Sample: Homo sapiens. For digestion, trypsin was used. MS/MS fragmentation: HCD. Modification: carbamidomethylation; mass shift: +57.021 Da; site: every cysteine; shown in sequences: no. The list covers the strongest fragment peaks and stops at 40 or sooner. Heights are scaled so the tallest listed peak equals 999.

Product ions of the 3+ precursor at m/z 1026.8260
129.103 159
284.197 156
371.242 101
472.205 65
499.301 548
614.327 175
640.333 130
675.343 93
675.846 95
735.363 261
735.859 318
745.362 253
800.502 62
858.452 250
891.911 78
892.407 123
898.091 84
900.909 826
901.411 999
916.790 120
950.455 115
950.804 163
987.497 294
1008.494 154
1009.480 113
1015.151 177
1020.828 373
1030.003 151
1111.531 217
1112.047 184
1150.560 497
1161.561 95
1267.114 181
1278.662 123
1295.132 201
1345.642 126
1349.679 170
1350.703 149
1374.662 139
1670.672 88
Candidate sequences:
  ETTGTGPNVYHENDTIAKYEIMDGAPVR | fairly confident
Mods: none
Formula: C132H204N36O47S
Monoisotopic mass: 3077.4400 Da
Precursor mass error: +5.2 ppm
Intensity explained: 67%
Bonds covered: 13 of 27
Organism: Homo sapiens
Precursor neutral mass: 3077.456 Da
Residues whose order the peaks leave open: E1-G4, G6-V9, H11-I16, G24-A25, P26-R28
Matched peaks: 901.411 is b(17)++ iso1, 900.909 is b(17)++, 499.301 is y(5), 1150.560 is y(10), 1020.828 is p-H2O+++, 987.497 is y(9), 745.362 is y(7), 858.452 is y(8), 1111.531 is y(19)++, 1295.132 is y(23)++, 614.327 is y(6), 1349.679 is y(12), 1030.003 is y(18)++, 1345.642 is y(24)++, 892.407 is b(17)-H2O++ iso1, 1278.662 is y(11), 371.242 is y(3), 675.846 is y(12)++ iso1, 675.343 is y(12)++, 891.911 is b(17)-H2O++, 472.205 is b(5)-H2O